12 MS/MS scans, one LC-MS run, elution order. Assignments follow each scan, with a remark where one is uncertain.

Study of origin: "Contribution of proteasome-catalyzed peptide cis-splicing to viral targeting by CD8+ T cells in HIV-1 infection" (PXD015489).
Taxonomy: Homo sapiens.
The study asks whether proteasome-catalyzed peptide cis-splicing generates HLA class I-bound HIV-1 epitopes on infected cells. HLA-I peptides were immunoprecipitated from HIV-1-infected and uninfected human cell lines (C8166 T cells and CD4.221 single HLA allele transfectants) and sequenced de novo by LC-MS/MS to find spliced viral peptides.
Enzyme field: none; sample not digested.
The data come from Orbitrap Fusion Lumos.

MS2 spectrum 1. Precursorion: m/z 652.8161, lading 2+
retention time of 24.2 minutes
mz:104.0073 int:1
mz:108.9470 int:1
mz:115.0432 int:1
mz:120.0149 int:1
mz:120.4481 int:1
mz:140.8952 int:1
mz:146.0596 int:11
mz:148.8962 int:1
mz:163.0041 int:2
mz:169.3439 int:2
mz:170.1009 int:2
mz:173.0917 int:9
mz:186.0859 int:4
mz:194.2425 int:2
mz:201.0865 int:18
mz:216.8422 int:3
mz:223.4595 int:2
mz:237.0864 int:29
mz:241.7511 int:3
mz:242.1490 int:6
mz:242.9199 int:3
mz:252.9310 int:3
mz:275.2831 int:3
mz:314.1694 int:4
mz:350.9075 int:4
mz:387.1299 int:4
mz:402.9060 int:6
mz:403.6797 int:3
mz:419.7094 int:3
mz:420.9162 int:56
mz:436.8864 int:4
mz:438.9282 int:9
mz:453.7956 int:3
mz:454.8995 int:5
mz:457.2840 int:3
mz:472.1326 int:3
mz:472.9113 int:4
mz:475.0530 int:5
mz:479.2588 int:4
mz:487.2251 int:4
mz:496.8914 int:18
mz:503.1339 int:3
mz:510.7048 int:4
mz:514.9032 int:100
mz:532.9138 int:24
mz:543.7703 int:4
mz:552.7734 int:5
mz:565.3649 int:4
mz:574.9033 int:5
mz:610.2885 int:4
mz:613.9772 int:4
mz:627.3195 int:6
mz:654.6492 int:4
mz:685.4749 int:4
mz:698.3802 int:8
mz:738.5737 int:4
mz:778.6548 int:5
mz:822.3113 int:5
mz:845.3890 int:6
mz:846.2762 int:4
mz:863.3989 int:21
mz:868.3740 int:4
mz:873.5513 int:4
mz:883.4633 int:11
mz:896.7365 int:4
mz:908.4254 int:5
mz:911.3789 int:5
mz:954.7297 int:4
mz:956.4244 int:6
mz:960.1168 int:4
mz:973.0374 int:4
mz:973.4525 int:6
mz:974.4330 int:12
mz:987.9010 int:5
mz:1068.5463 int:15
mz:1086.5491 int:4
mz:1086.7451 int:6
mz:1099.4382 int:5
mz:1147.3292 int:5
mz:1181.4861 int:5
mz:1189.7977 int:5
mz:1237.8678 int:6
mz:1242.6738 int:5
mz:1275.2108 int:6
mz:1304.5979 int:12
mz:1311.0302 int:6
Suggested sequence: unassigned

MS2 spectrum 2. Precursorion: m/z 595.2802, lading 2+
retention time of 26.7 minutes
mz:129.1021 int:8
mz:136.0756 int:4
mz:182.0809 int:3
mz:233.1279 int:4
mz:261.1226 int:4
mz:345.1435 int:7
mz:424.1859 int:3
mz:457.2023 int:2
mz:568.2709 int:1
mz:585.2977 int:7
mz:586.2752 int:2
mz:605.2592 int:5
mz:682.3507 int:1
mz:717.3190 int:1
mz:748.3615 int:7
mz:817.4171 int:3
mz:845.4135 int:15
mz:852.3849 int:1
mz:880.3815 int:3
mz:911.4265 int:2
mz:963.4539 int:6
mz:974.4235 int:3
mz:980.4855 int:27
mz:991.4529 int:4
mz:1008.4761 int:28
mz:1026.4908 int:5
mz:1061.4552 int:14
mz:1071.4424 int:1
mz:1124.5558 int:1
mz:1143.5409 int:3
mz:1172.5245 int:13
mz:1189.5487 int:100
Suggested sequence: KSCAVAEYGVY 80%
Fragment assignments: 136.0756 immonium Y, 182.0809 y1, 586.2752 parent-18(2+), 852.3849 b8, 974.4235 y9, 980.4855 a10, 991.4529 b10-17, 1008.4761 b10, 1061.4552 y10, 1189.5487 parent

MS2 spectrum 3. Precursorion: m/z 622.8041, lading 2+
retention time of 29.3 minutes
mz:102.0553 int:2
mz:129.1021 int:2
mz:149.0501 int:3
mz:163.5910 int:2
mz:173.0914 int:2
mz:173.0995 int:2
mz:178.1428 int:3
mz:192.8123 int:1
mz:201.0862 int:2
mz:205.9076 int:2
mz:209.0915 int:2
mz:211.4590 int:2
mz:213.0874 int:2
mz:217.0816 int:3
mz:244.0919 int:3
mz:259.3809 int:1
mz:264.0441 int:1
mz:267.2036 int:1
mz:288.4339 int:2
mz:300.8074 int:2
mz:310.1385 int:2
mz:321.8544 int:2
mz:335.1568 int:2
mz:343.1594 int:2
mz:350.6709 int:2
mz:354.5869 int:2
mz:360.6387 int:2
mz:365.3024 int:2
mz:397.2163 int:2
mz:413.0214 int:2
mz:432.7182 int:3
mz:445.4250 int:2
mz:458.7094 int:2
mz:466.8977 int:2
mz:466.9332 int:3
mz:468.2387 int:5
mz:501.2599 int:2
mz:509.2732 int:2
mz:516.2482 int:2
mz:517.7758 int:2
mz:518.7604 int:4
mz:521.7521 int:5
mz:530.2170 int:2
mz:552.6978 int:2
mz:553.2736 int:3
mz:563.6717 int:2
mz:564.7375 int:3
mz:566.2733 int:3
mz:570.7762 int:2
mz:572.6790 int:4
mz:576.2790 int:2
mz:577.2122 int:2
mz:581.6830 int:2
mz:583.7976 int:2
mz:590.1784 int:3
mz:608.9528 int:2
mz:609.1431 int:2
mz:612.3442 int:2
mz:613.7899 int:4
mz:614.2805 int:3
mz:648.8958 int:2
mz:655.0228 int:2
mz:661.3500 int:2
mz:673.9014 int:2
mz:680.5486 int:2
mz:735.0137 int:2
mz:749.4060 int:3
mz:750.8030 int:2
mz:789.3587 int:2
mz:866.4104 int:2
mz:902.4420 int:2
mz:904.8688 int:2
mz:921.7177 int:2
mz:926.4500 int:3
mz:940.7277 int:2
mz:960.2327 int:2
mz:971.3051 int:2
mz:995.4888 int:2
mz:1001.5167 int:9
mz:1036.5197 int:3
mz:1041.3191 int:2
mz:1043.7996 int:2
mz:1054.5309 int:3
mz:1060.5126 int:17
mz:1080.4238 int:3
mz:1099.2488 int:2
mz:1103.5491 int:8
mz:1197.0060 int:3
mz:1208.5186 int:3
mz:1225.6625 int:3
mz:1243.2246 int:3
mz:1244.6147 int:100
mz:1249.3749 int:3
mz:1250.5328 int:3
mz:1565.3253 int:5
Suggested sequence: not identified

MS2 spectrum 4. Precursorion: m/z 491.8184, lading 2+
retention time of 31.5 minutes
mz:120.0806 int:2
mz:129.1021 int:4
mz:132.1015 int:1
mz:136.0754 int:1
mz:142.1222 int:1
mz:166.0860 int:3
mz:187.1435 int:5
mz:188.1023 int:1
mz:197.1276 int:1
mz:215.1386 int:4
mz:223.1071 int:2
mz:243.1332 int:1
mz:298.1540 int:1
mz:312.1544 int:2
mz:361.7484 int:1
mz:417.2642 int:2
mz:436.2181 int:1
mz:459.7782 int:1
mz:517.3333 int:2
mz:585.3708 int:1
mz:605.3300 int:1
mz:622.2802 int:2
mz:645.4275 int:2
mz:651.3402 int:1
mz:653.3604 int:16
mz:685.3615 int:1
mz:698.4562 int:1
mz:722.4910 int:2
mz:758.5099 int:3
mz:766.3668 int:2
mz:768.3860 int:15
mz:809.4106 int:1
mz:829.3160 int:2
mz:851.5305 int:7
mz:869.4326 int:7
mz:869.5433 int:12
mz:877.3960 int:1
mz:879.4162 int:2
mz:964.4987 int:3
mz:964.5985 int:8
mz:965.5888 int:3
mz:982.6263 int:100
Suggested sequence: (-17.03)-QLLKKKEL 90%
Fragment assignments: 132.1015 y1, 197.1276 a2, 243.1332 y2-18, 361.7484 b6(2+), 417.2642 b7-18(2+), 517.3333 y4, 645.4275 y5, 722.4910 b6, 758.5099 y6, 851.5305 b7, 982.6263 parent

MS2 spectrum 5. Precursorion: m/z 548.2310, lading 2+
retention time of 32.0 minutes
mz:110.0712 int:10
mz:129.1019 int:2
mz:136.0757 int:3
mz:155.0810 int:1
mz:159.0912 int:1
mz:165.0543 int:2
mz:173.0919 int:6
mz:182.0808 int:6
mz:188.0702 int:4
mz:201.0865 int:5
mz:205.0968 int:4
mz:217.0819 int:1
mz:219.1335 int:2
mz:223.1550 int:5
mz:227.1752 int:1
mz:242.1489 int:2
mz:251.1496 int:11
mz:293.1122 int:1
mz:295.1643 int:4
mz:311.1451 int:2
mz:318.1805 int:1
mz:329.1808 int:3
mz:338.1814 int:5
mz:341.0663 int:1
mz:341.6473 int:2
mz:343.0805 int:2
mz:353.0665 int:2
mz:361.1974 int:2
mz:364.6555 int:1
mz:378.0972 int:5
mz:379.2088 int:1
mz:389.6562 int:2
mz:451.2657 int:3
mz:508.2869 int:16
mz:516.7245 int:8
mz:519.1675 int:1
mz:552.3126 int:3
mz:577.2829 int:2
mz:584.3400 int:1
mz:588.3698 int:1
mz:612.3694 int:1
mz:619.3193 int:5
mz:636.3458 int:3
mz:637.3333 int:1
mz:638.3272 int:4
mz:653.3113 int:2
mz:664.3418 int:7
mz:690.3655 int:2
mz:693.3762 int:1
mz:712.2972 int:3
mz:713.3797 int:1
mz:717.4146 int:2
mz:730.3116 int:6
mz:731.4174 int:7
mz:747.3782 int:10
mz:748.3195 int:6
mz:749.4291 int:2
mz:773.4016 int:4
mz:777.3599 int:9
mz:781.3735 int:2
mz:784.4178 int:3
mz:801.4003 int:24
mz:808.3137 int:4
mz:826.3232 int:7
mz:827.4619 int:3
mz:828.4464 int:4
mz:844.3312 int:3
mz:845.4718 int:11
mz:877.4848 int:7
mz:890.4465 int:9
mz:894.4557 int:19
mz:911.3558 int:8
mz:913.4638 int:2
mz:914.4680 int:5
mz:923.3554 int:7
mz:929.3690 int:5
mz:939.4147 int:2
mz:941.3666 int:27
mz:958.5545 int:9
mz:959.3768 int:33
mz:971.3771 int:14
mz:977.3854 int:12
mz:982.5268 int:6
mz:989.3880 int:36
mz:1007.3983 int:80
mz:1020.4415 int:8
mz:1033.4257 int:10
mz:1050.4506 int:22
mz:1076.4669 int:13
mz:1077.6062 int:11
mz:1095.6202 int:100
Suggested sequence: not identified
A peptide near this m/z would explain some peaks: HLQEKLQSL (2+, m/z 548.31): 219.1335 y2, 251.1496 b2, 379.2088 b3, 588.3698 y5, 636.3458 b5, 717.4146 y6, 749.4291 b6, 845.4718 y7, 877.4848 b7, 958.5545 y8

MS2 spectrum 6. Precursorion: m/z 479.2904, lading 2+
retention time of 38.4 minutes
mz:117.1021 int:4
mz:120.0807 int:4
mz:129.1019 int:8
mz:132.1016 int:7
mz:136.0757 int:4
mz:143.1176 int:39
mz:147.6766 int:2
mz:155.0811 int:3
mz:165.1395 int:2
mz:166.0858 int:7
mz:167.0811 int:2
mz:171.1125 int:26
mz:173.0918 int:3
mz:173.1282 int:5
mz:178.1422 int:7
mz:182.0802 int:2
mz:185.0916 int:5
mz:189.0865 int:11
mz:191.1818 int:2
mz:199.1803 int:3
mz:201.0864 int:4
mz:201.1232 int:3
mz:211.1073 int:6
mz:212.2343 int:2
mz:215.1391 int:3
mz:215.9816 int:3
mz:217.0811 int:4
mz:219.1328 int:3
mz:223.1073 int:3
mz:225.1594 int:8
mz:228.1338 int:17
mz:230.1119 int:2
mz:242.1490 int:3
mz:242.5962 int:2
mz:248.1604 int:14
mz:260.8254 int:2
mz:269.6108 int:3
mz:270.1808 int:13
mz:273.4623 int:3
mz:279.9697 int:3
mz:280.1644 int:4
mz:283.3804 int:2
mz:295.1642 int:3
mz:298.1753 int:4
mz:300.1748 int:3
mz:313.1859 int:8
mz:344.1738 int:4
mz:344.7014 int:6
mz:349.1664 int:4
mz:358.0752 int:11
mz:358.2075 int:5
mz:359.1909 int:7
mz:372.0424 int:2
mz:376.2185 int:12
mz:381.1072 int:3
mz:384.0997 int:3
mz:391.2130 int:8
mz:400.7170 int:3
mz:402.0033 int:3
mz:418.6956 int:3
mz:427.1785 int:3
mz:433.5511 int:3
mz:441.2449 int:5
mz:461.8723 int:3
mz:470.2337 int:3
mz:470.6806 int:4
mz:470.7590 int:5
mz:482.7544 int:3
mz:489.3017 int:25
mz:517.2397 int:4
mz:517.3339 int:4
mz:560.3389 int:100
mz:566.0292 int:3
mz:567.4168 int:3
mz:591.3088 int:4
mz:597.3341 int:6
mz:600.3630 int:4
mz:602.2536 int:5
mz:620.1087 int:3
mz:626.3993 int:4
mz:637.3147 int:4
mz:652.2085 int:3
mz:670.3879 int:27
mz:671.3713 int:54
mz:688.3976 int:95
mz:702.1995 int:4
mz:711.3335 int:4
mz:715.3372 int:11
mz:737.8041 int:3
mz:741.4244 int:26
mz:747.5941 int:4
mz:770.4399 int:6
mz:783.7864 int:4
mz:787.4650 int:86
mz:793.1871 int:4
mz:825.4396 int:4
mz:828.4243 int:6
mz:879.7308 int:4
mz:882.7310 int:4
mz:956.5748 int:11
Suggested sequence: GLVQALQTK 95%
Fragment assignments: 129.1019 y1-18, 143.1176 a2, 171.1125 b2, 228.1338 internal-VQ, 230.1119 internal-QT, 242.1490 internal-LQ, 248.1604 y2, 270.1808 b3, 313.1859 internal-QAL, 344.7014 y6(2+), 358.2075 y3-18, 359.1909 y3-17, 376.2185 y3, 441.2449 internal-QALQ, 489.3017 y4, 560.3389 y5, 670.3879 y6-18, 671.3713 y6-17, 688.3976 y6, 770.4399 y7-17, 787.4650 y7

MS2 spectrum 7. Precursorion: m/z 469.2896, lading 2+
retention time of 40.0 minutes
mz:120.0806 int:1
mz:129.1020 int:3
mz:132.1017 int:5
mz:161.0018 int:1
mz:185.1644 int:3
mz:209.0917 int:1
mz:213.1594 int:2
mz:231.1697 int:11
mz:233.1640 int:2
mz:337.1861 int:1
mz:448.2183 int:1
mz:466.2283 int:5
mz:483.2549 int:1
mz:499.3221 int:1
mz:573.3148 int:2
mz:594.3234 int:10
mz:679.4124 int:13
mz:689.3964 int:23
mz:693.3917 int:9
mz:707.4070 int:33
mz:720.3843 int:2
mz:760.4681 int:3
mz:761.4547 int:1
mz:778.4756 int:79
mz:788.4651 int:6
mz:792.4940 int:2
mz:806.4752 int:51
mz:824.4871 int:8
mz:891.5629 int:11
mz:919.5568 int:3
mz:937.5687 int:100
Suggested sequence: (-17.03)-QPKEKIVI 98%
Fragment assignments: 132.1017 y1, 209.0917 b2, 213.1594 y2-18, 231.1697 y2, 337.1861 b3, 448.2183 b4-18, 466.2283 b4, 499.3221 internal-KEKI, 594.3234 b5, 679.4124 a6, 689.3964 b6-18, 707.4070 b6, 778.4756 a7, 788.4651 b7-18, 806.4752 b7, 937.5687 parent

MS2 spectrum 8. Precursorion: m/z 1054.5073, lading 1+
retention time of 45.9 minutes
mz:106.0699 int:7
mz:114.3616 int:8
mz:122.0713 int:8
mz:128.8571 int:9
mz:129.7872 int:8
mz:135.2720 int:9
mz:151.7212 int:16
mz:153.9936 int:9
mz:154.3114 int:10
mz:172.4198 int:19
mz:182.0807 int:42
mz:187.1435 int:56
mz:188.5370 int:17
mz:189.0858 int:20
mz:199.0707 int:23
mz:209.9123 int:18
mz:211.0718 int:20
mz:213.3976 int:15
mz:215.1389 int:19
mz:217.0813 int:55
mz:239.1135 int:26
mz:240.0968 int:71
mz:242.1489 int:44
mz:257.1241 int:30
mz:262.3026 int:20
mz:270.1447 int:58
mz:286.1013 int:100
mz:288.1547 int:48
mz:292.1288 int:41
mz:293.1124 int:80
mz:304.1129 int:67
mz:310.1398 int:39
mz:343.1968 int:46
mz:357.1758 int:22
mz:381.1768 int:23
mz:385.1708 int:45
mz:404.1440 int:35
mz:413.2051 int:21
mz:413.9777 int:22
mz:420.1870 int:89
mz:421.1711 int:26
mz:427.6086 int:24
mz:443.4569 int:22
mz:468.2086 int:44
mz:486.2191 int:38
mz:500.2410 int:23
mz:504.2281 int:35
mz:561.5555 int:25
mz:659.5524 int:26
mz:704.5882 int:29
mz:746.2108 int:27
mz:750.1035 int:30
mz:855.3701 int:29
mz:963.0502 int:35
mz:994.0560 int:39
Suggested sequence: SESVTLQQY 95%
Fragment assignments: 182.0807 y1, 189.0858 a2, 217.0813 b2, 292.1288 y2-18, 304.1129 b3, 310.1398 y2, 385.1708 b4-18, 420.1870 y3-18, 486.2191 b5-18, 504.2281 b5

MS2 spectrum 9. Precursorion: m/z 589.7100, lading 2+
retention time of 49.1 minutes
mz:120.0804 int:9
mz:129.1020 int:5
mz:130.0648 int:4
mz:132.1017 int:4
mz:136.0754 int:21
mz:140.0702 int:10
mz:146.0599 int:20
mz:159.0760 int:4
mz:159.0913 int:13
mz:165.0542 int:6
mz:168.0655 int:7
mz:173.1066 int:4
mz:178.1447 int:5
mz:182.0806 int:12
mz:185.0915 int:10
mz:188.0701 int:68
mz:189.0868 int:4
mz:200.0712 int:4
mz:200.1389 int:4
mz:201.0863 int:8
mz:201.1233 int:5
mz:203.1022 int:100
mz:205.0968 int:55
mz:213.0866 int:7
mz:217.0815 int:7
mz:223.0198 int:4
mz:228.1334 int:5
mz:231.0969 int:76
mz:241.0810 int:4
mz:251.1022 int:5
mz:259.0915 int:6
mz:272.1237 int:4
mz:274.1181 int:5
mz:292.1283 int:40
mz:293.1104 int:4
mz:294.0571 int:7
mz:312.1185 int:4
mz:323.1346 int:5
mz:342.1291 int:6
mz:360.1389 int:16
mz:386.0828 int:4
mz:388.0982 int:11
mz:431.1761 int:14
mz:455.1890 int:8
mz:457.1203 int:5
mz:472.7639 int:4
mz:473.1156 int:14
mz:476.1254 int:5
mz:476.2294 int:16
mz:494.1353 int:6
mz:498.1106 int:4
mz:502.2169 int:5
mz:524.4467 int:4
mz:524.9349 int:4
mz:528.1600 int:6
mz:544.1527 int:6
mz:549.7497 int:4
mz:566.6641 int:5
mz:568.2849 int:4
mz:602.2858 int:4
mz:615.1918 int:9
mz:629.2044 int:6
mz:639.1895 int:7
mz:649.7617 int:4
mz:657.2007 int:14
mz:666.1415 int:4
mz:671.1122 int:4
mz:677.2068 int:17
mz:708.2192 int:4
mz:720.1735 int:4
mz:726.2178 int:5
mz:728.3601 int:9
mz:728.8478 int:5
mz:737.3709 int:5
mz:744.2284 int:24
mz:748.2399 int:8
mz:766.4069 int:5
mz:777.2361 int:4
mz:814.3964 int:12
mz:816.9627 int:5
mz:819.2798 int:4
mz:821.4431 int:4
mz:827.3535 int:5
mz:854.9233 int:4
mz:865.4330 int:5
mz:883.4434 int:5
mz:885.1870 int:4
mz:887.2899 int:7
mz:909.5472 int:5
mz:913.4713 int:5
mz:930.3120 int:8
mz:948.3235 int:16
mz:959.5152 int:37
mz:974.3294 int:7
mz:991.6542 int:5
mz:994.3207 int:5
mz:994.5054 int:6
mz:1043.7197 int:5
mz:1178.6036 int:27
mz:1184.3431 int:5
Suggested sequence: unknown

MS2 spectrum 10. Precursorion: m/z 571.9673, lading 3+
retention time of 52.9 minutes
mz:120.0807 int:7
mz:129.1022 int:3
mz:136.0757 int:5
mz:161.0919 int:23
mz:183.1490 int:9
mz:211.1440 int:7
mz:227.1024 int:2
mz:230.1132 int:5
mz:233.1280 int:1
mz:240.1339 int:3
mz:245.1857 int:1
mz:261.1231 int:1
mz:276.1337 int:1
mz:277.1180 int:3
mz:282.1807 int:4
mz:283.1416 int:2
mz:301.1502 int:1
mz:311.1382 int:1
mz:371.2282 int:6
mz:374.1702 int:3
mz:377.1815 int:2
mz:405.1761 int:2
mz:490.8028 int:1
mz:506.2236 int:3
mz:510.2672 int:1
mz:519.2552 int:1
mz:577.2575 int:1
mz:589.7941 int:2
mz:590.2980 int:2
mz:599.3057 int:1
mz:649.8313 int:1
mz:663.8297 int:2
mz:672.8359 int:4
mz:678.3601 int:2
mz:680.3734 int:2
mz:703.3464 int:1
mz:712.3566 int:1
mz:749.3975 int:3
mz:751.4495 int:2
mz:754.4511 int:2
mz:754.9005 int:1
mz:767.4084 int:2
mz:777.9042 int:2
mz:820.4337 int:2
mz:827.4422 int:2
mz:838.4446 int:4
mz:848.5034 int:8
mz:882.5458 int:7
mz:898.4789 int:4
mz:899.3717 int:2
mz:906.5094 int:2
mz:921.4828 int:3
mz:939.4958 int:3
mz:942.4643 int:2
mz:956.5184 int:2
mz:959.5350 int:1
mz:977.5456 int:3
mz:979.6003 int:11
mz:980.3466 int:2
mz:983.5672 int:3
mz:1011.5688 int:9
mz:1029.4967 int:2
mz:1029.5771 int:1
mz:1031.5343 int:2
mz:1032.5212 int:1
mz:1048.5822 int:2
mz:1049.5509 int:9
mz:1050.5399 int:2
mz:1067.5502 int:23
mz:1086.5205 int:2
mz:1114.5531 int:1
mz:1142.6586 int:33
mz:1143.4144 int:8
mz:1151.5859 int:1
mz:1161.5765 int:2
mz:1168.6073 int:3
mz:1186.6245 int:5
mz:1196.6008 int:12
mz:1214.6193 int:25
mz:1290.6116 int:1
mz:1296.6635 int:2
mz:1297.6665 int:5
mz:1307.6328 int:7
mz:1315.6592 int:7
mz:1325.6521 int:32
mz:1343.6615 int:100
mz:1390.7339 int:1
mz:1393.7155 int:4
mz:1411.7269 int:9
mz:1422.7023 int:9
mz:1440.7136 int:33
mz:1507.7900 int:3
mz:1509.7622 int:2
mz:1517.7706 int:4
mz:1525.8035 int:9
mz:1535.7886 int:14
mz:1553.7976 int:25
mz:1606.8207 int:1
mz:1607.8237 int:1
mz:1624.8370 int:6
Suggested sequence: unassigned
A peptide near this m/z would explain some peaks: YPKFKYALL (2+, m/z 571.83): 245.1857 y2, 261.1231 b2, 754.4511 y6, 827.4422 b6, 882.5458 y7, 898.4789 b7, 979.6003 y8, 1011.5688 b8

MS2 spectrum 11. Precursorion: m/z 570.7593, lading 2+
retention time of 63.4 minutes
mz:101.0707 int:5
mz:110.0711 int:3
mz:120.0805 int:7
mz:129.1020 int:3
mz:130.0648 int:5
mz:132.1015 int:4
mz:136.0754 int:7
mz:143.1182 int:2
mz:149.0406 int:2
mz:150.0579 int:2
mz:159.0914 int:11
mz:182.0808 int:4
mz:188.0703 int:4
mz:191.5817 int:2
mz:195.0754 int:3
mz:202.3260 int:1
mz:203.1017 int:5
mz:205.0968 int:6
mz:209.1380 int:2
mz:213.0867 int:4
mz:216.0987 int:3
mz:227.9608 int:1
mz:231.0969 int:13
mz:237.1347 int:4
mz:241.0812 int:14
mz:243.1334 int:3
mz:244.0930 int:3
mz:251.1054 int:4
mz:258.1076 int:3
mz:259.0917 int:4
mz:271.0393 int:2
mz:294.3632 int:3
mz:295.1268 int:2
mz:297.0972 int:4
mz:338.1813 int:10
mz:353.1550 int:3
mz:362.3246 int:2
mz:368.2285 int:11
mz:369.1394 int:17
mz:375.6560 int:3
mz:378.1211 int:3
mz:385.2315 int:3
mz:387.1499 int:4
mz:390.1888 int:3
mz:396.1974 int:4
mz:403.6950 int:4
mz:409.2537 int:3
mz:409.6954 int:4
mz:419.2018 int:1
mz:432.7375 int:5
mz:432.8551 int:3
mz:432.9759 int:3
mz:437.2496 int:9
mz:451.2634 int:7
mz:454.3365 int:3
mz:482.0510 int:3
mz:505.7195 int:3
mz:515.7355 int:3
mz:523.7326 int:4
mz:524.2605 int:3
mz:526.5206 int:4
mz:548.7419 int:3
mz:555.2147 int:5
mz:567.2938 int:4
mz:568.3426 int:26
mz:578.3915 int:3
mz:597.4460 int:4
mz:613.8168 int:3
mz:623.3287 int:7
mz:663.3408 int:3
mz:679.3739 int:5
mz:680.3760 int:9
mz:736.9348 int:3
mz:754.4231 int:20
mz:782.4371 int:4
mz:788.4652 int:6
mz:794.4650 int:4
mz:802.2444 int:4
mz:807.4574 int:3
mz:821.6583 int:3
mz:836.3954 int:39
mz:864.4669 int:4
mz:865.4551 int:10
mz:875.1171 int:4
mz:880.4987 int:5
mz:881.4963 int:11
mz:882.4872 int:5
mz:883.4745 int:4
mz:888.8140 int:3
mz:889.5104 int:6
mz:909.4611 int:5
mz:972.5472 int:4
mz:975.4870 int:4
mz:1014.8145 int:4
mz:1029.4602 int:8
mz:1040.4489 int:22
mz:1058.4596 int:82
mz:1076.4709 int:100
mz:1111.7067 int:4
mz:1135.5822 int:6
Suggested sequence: no reliable match

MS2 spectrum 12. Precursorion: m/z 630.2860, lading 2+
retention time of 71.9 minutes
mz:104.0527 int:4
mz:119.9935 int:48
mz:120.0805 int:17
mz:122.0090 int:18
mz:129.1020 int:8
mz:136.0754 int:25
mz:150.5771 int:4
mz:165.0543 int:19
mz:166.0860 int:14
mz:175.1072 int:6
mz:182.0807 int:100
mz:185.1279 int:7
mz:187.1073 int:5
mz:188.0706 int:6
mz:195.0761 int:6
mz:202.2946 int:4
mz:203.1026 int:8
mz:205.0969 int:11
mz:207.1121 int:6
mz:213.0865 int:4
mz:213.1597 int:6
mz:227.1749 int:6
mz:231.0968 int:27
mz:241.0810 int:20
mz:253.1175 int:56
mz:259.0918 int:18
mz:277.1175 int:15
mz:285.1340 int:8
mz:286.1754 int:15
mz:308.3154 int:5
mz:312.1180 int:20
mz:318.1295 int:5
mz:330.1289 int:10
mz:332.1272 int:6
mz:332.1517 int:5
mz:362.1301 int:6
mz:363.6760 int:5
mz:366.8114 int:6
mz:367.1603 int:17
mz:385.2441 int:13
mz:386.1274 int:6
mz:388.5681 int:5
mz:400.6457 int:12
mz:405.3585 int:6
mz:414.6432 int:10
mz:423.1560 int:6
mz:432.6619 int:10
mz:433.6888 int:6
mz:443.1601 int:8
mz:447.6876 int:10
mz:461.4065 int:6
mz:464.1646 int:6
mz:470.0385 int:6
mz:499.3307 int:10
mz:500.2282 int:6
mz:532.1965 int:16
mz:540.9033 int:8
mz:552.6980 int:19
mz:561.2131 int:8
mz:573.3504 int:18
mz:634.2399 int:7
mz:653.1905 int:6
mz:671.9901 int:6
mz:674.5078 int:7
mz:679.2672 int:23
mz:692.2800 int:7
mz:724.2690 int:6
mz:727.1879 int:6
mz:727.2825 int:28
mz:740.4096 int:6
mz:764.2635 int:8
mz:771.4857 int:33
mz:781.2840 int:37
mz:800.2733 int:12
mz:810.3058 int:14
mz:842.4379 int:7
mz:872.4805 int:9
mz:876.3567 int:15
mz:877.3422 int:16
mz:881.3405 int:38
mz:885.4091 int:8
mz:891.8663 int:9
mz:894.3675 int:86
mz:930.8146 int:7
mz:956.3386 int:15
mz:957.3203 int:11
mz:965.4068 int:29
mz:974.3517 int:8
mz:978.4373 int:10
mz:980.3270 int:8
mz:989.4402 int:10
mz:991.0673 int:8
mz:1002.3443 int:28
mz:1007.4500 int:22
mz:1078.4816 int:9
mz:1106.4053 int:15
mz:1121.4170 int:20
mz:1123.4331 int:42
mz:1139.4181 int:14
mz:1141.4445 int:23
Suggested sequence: no peptide assigned